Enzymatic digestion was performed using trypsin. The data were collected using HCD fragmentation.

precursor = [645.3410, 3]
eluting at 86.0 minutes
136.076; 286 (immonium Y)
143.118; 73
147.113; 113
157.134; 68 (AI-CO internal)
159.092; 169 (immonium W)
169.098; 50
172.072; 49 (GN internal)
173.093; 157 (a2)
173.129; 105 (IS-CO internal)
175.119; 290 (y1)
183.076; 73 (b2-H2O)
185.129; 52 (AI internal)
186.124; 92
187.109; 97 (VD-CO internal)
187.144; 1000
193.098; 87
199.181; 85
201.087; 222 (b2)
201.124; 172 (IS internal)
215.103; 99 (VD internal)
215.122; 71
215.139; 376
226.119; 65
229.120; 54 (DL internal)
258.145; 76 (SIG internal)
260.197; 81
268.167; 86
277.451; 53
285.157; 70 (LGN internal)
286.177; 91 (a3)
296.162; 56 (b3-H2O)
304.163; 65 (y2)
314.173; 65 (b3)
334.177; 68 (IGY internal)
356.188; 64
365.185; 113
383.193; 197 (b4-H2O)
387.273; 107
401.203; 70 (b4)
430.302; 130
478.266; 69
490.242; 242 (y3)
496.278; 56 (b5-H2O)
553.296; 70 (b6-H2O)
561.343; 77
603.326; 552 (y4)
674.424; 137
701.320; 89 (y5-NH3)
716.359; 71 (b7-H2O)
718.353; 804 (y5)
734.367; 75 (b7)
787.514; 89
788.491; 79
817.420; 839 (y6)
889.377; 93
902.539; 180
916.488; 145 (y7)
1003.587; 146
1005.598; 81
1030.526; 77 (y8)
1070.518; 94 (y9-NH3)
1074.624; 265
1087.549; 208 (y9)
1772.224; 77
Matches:
#1 EAISIGYLGNVVDLWER (near certain, 99%)
Modified residues: none
Formula: C88H136N22O27
Explained intensity: 60%
Backbone bonds with an ion: 13 of 16
Order taken from the database: E1-A2, I5-Y7
Probably mixed in: TLATDILMGLIK (2+, m/z 644.88): 147.113 -> y1 | 215.139 -> b2 | 260.197 -> y2 | 430.302 -> y4 | 561.343 -> y5 | 674.424 -> y6 | 787.514 -> y7 | 902.539 -> y8 | 1003.587 -> y9 | 1074.624 -> y10